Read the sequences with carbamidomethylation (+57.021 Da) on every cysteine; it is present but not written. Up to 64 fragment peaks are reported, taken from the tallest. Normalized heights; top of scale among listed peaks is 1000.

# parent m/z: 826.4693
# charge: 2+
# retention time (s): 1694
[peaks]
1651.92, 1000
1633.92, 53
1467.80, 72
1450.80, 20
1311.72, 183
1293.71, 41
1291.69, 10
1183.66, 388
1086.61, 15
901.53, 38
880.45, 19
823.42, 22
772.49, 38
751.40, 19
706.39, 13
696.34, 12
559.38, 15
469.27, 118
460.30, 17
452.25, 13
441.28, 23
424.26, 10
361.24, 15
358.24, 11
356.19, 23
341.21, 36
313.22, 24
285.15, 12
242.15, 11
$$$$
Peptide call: AIGVQPGQEGGVVVLTK (prob. 99%)
Molecular formula: C73H126N20O23
Protein's organism: Periconia digitata
Stretches of unproven order: A1-I2, G7-Q8, G10-V12, L15-K17
Fragment assignments:
- 242.15: b(3)
- 285.15: int GVQ
- 313.22: a(4)
- 341.21: b(4)
- 361.24: y(3)
- 441.28: a(5)
- 452.25: b(5)-NH3
- 460.30: y(4)
- 469.27: b(5)
- 559.38: y(5)
- 751.40: b(8)
- 772.49: y(8)
- 880.45: b(9)
- 901.53: y(9)
- 1086.61: y(11)
- 1183.66: y(12)
- 1291.69: b(14)
- 1293.71: y(13)-H2O
- 1311.72: y(13)
- 1467.80: y(15)
- 1651.92: p

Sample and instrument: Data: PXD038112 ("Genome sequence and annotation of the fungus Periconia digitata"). The origin of the sample is Periconia digitata. The sample: strain: Y3 (CNCM I-4278); material: mycelium. The proteins were cleaved with trypsin. What were the spectra measured on? timsTOF Pro.